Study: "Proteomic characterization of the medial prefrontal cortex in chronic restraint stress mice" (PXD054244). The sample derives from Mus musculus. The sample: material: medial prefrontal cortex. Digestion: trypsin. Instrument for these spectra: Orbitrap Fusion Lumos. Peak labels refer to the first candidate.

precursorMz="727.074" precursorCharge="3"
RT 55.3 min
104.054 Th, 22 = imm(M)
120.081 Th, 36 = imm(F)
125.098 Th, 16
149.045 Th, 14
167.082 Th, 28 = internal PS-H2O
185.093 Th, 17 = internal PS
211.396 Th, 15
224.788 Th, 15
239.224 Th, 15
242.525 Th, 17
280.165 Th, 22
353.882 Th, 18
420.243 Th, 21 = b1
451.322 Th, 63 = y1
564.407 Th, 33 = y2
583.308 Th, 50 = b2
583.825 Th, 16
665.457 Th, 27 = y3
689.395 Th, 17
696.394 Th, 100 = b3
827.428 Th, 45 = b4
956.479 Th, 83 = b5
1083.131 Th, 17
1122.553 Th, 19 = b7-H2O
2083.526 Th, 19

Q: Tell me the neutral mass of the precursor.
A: The expression (m/z − 1.00728) × 3 evaluates to 2178.200 Da.

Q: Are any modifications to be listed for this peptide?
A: Yes, it is modified: a TMTpro tag on the N-terminus and a TMTpro tag on K13.

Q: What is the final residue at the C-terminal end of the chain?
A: K, lysine.

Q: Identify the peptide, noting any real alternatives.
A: [TMTpro]-DYIMEPSIFNTLK[TMTpro] [99%]